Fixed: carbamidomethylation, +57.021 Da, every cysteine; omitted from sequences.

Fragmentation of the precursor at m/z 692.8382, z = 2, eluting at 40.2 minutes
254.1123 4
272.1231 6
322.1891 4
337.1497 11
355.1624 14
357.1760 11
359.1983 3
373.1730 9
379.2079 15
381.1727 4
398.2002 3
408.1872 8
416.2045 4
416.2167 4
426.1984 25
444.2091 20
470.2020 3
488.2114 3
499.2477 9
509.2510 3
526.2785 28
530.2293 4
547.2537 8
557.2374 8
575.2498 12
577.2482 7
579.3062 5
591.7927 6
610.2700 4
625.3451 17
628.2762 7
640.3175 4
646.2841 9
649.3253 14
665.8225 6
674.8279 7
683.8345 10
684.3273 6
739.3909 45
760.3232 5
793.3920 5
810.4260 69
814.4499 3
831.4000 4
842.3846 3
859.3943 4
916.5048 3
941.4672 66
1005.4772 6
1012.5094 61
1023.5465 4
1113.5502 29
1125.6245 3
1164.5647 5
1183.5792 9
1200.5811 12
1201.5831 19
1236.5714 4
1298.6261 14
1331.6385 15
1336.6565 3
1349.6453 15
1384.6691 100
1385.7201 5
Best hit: SPSTAMANVFGFR
Est. probability: 0.99
Other contenders: none
Calculated monoisotopic mass: 1383.6605 Da
Explained intensity: 77%
Cleavages seen: 11 of 12
Protein match: Imidazolonepropionase related amidohydrolase (CCNA_02050, A0A0H3C824)
Protein positions: 237-249
Neutral mass: 1383.662 Da
Annotation:
254.1123 4 b(3)-H2O
272.1231 6 b(3)
322.1891 4 y(2)
337.1497 11 n/a
355.1624 14 b(4)-H2O
357.1760 11 internal-PSTA
359.1983 3 n/a
373.1730 9 b(4)
379.2079 15 y(3)
381.1727 4 n/a
398.2002 3 n/a
408.1872 8 n/a
416.2045 4 n/a
416.2167 4 a(5)
426.1984 25 b(5)-H2O
444.2091 20 b(5)
470.2020 3 n/a
488.2114 3 n/a
499.2477 9 n/a
509.2510 3 y(4)-NH3
526.2785 28 y(4)
530.2293 4 n/a
547.2537 8 a(6)
557.2374 8 b(6)-H2O
575.2498 12 b(6)
577.2482 7 n/a
579.3062 5 n/a
591.7927 6 y(11)-H2O^2
610.2700 4 n/a
625.3451 17 y(5)
628.2762 7 b(7)-H2O
640.3175 4 y(12)-H2O^2
646.2841 9 b(7)
649.3253 14 y(12)^2
665.8225 6 n/a
674.8279 7 n/a
683.8345 10 prec-H2O^2
684.3273 6 prec-NH3^2
739.3909 45 y(6)
760.3232 5 b(8)
793.3920 5 y(7)-NH3
810.4260 69 y(7)
814.4499 3 n/a
831.4000 4 a(9)
842.3846 3 b(9)-NH3
859.3943 4 b(9)
916.5048 3 n/a
941.4672 66 y(8)
1005.4772 6 n/a
1012.5094 61 y(9)
1023.5465 4 n/a
1113.5502 29 y(10)
1125.6245 3 n/a
1164.5647 5 n/a
1183.5792 9 n/a
1200.5811 12 y(11)
1201.5831 19 n/a
1236.5714 4 n/a
1298.6261 14 n/a
1331.6385 15 n/a
1336.6565 3 n/a
1349.6453 15 n/a
1384.6691 100 prec
1385.7201 5 n/a

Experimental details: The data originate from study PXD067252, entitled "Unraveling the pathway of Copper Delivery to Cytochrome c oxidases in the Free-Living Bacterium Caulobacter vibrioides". In terms of species, the sample is from Caulobacter vibrioides NA1000. Sample details: strain: NA1000; material: whole cells. Proteins were proteolysed with trypsin. The instrument used was timsTOF Pro.